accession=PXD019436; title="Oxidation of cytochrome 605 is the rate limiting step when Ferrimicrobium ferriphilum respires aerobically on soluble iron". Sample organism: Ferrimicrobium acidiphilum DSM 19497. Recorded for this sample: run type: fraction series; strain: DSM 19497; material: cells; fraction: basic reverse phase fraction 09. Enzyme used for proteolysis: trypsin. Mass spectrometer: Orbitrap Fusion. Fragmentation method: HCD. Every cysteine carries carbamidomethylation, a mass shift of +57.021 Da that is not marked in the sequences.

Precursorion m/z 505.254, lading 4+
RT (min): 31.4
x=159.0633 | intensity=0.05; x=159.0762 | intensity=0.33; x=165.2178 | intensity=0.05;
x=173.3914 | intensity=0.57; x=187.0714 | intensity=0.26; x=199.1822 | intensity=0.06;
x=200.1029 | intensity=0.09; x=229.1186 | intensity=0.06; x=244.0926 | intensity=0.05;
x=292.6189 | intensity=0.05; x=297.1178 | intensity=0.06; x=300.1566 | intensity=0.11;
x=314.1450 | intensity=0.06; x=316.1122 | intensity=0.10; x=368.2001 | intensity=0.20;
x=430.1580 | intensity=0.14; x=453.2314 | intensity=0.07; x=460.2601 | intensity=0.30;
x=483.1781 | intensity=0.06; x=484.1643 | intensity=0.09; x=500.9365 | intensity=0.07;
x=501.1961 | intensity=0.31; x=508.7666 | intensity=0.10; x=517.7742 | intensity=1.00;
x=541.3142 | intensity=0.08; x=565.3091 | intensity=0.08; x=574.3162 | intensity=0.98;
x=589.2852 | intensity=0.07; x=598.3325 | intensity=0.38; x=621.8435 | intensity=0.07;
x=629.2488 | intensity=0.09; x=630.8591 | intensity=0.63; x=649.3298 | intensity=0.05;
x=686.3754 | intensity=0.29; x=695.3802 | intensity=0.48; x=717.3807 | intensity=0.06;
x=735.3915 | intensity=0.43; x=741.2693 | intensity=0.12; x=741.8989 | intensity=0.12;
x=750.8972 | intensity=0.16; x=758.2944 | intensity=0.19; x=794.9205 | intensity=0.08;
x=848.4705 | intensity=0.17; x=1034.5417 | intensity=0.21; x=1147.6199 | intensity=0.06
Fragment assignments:
* 159.0762 = a2
* 187.0714 = b2
* 200.1029 = AQ internal
* 229.1186 = ID internal
* 244.0926 = EN internal
* 300.1566 = IDA internal
* 314.1450 = NAQ internal
* 316.1122 = b3
* 368.2001 = y7^2+
* 430.1580 = b4
* 460.2601 = y9^2+
* 484.1643 = b5-NH3
* 501.1961 = b5
* 508.7666 = y10-H2O^2+
* 517.7742 = y10^2+
* 541.3142 = y5
* 565.3091 = y11-H2O^2+
* 574.3162 = y11^2+
* 598.3325 = y6
* 629.2488 = b6
* 630.8591 = y12^2+
* 686.3754 = y13-H2O^2+
* 695.3802 = y13^2+
* 717.3807 = y7-H2O
* 735.3915 = y7
* 741.2693 = b7-NH3
* 750.8972 = y14-NH3^2+
* 758.2944 = b7
* 794.9205 = y15^2+
* 848.4705 = y8
* 1034.5417 = y10
* 1147.6199 = y11
Best hit: DAENAQELIDAIHGHTGVK
Conf.: secure, 99%
Modified residues: none
Molecular formula: C85H136N26O31
Bonds covered: 13 of 18
Protein's organism: Ferrimicrobium acidiphilum